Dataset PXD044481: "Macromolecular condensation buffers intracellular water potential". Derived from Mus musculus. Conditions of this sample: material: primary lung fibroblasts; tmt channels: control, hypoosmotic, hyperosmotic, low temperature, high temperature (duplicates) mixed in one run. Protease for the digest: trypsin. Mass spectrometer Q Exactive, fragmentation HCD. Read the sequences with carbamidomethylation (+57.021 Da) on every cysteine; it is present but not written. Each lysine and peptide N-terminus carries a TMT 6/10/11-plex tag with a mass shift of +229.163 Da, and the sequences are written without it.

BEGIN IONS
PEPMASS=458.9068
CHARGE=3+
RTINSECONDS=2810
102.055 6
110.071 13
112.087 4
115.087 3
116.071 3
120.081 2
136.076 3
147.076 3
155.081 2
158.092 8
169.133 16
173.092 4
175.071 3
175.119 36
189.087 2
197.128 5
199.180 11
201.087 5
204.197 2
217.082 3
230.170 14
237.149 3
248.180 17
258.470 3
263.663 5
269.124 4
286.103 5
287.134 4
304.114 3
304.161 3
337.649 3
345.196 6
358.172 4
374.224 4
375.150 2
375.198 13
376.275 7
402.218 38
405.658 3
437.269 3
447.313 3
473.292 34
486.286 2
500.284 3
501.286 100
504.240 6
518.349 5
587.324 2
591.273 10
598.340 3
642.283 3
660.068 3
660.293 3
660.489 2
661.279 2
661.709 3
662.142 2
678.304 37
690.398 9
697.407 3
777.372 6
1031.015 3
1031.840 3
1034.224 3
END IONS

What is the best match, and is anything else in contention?
#1 DGVPVSSEAER (confidence 0.99)

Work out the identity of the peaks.
175.119 [y1+], 304.161 [y2+], 375.198 [y3+], 504.240 [y4+], 591.273 [y5+], 678.304 [y6+], 777.372 [y7+], 345.196 [b1+], 402.218 [b2+], 501.286 [b3+], 598.340 [b4+], 697.407 [b5+], 158.092 [y1-NH3+], 287.134 [y2-NH3+], 358.172 [y3-NH3+], 660.293 [y6-H2O+], 661.279 [y6-NH3+], 374.224 [a2+], 473.292 [a3+], 147.076 [internal SS-CO], 169.133 [internal VP-CO], 173.092 [internal EA-CO], 175.071 [internal SS], 189.087 [internal SE-CO], 197.128 [internal VP], 201.087 [internal EA], 217.082 [internal SE], 286.103 [internal SSE-H2O], 304.114 [internal SSE], 375.150 [internal SSEA], 102.055 [immonium E], 112.087 [immonium R-NH3], 230.170 [whole tag]